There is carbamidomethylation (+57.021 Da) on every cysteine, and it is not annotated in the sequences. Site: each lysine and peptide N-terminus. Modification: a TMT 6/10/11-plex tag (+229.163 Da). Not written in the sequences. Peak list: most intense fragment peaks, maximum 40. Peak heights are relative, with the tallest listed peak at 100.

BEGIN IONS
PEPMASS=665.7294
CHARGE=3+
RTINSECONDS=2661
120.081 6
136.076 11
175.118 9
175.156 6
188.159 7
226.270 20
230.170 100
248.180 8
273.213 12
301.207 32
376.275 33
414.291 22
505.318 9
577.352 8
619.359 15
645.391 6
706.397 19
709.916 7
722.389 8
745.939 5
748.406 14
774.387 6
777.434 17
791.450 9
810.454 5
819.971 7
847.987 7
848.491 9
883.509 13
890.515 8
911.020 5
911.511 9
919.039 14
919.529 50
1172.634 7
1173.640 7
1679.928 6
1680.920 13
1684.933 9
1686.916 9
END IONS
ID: ALYEALKENEK, probability 0.99
Mods: only the fixed ones
Intensity explained: 61%
Protein match: Geminin (GMNN, O75496)
Location: 109-119
Protein's organism: Homo sapiens
Residues whose order the peaks leave open: none
Fragment matches: 136.076: immonium Y, 230.170: cleaved tag, 273.213: a1, 301.207: b1, 376.275: y1, 414.291: b2, 505.318: y2, 577.352: b3, 619.359: y3, 645.391: y7++, 706.397: b4, 709.916: y8++, 745.939: b9++, 748.406: y4, 777.434: b5, 791.450: y9++, 810.454: b10++, 847.987: y10++, 848.491: y10++ isotope, 890.515: b6

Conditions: Biological source: Homo sapiens. The sample: strain: SaOS-2; material: osteosarcoma cells; tmt mix: MST4 overexpression and empty vector control, three replicates each. Peptides were generated by digestion with trypsin. Measured on Orbitrap Fusion (HCD).